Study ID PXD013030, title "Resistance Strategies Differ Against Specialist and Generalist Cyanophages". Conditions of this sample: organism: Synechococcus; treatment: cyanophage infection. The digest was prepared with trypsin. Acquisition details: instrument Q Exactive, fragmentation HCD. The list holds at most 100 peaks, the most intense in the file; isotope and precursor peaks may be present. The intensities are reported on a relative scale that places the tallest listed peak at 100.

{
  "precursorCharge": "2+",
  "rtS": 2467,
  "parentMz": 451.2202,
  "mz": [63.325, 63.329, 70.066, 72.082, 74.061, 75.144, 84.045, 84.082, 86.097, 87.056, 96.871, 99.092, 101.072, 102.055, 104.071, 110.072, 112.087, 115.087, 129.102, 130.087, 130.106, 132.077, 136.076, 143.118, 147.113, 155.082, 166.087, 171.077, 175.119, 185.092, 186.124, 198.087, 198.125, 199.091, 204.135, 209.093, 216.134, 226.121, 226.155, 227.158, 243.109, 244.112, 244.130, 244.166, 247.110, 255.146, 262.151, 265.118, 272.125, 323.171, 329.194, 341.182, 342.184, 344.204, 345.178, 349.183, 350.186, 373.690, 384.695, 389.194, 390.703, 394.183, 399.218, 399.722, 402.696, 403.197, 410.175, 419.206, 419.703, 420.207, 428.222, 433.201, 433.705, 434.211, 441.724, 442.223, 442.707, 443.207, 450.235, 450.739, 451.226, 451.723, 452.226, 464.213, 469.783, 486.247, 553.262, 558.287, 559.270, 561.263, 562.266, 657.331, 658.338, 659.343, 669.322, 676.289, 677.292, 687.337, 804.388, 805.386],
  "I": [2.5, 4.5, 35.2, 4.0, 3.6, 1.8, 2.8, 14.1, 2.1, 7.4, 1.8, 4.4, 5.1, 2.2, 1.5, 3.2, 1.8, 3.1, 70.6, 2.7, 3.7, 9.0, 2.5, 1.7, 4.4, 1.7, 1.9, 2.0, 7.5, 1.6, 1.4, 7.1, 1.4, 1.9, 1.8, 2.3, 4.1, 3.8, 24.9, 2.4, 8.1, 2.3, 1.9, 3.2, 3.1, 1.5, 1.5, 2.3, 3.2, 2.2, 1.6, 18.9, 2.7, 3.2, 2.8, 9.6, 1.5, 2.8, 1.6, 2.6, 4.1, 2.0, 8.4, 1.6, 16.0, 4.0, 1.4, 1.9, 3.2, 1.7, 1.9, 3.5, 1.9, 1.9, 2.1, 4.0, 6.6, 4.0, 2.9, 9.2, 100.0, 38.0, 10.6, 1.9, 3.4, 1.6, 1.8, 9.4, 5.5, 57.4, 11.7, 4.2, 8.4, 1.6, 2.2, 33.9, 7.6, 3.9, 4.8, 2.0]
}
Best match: PKDPDSSR
Conf.: probable
Mods: none
Chemical formula: C36H60N12O15
Calculated monoisotopic mass: 900.4301 Da
Mass error: -4.7 ppm
Bonds covered: 7 of 7
Matched peaks: prec++ 451.23 | y(5) 561.26 | prec++ isotope 451.72 | Imm-P 70.07 | y(6) 676.29 | b(2) 226.16 | b(3) 341.18 | y(7)++ 402.70 | Imm-K-NH3 84.08 | y(5) isotope 562.27 | prec++ 2nd isotope 452.23 | y(3) 349.18 | y(6) isotope 677.29 | y(1) 175.12 | prec-NH3++ 442.71 | y(7) 804.39 | internal KD-CO 216.13 | y(7)++ isotope 403.20 | prec-NH3++ isotope 443.21 | b(3) isotope 342.18 | b(2) isotope 227.16 | b(3)-H2O 323.17 | y(7) isotope 805.39 | y(7)-NH3++ 394.18 | internal KD 244.13 | y(4) 464.21 | b(5) 553.26 | Imm-R-NH3 112.09 | y(3) isotope 350.19 | y(2) 262.15